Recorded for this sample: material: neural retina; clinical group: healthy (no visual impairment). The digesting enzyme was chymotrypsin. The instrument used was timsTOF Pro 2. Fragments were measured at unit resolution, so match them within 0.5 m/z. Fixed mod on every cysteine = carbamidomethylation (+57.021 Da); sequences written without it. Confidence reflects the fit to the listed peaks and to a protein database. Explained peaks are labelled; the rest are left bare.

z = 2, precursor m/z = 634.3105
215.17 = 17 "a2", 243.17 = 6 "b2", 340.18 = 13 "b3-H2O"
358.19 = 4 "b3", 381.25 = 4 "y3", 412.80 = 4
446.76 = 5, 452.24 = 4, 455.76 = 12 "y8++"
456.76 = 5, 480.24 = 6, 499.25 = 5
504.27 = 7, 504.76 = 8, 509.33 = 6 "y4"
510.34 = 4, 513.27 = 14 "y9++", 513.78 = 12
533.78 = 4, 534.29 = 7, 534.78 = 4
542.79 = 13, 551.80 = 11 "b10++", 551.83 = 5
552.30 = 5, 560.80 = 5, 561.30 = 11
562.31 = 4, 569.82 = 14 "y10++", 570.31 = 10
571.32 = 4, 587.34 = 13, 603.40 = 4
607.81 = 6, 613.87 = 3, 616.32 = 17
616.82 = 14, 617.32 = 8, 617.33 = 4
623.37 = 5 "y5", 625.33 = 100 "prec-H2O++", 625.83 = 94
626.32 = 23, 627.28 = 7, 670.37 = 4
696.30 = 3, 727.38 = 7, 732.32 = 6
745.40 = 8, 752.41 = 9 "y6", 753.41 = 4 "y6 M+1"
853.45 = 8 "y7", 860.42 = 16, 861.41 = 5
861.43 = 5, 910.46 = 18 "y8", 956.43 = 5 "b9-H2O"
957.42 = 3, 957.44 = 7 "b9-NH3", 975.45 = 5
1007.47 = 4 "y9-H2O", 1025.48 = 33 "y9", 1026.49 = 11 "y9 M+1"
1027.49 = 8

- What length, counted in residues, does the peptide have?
  Peptide length = 11 residues.

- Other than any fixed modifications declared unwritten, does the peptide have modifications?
  No, none.

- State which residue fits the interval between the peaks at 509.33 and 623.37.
  The two peaks differ by 114.04; this matches asparagine (N), residue mass 114.04.

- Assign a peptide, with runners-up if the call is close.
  {"ELDGTENKSKF": "almost certain"}